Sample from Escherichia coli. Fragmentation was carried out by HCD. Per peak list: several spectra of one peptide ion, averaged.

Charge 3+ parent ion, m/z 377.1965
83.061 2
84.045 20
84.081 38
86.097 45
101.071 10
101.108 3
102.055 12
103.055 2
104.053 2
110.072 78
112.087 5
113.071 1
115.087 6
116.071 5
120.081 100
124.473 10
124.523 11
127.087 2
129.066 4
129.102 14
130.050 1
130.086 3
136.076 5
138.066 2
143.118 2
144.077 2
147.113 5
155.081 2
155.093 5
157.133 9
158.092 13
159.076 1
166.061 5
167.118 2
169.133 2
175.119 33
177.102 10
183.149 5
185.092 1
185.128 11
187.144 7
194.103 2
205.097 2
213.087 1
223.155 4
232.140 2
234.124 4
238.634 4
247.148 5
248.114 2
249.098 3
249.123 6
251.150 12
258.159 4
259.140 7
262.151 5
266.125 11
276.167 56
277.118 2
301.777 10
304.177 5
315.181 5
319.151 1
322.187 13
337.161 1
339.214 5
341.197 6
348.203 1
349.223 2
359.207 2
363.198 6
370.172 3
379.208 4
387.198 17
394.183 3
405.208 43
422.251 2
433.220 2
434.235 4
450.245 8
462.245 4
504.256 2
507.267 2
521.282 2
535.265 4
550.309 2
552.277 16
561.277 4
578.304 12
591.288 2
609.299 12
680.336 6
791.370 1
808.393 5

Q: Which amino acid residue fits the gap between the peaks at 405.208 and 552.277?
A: The spacing of 147.069 matches phenylalanine (F), whose residue mass is 147.068.

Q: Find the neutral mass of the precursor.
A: Computed: 1128.568 Da. Method: (m/z − 1.00728) × 3.

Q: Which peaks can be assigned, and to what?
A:
84.045	imm(E-H2O)
86.097	imm(L/I)
101.071	imm(Q)
102.055	imm(E)
110.072	imm(H)
112.087	imm(R-NH3)
120.081	imm(F)
129.066	int AG
157.133	a2
158.092	y1-NH3
167.118	b2-H2O
175.119	y1
177.102	int GF-CO
185.128	b2
194.103	y3-H2O^2
205.097	int GF
223.155	int LH-CO
249.123	int FE-CO
251.150	int LH
258.159	y2-H2O
259.140	y2-NH3
266.125	int HQ
276.167	y2
277.118	int FE
304.177	b3-H2O
322.187	b3
337.161	int HQA
379.208	int LHQ
387.198	y3-H2O
394.183	int HQAG
405.208	y3
422.251	a4
433.220	b4-NH3
450.245	b4
504.256	b5-NH3
521.282	b5
550.309	a6
552.277	y4
561.277	b6-NH3
578.304	b6
591.288	y5-H2O
609.299	y5
680.336	y6
791.370	y7-NH3
808.393	y7

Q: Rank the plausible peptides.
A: ALHQAGFETR [very high]